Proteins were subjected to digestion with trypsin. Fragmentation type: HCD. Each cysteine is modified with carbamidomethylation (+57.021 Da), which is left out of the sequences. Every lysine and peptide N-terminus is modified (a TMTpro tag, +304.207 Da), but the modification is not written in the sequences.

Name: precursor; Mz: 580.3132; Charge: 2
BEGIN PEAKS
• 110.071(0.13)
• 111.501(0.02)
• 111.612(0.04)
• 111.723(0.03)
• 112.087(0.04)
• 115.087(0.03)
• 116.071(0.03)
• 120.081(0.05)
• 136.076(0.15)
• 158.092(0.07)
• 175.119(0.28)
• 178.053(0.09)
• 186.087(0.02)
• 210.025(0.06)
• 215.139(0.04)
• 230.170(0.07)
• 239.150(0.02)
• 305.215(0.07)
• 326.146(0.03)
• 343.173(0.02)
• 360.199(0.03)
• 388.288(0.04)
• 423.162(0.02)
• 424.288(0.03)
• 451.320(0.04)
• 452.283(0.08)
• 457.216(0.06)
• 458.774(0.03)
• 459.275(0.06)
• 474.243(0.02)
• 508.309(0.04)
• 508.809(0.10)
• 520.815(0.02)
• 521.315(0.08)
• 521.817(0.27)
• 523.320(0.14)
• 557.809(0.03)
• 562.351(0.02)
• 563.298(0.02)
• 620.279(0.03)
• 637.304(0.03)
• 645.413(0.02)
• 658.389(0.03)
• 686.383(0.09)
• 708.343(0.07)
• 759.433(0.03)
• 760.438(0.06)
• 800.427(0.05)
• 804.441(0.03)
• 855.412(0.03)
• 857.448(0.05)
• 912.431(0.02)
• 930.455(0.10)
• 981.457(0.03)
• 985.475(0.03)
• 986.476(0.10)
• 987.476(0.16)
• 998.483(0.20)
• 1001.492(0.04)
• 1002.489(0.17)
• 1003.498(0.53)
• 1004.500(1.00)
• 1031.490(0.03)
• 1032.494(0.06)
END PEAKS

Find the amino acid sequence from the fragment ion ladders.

Converting the precursor at m/z 580.3132 (2+) to neutral mass gives 1158.612 Da.

y series from the C-terminal end, starting value H2O + H+ (19.018):
y1 175.119: +156.101 = R
y3 360.199: +185.080 = a gap consistent with A + N, or G + Q
y4 474.243: +114.044 = N
y5 637.304: +163.061 = Y
y6 708.343: +71.039 = A
Intact peptide (MH+) less the final y ion: 451.28 = F with the terminal +304.21

In the b series, reading runs from the N-terminus and begins at a proton (1.007):
b1 452.283: +451.276 = F with the terminal +304.21
b2 523.320: +71.037 = A
b3 686.383: +163.063 = Y
b4 800.427: +114.044 = N
b5 857.448: +57.021 = G
Remaining mass between the last b ion and MH+ - H2O: 284.16 = a gap consistent with Q + R

The complement of y 175.119 lies 128.06 from b 857.448: Q

With a calculated mass of 1158.611 Da, FAYNGQR is the matched peptide.

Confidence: 0.99
Fragment ions: 175.119 [y(1)] | 136.076 [immonium Y] | 523.320 [b(2)] | 686.383 [b(3)] | 452.283 [b(1)] | 305.215 [intact tag] | 708.343 [y(6)] | 158.092 [y(1)-NH3] | 457.216 [y(4)-NH3] | 800.427 [b(4)] | 120.081 [immonium F] | 857.448 [b(5)] | 112.087 [immonium R-NH3] | 637.304 [y(5)] | 360.199 [y(3)] | 620.279 [y(5)-NH3] | 658.389 [a(3)] | 424.288 [a(1)] | 474.243 [y(4)] | 343.173 [y(3)-NH3]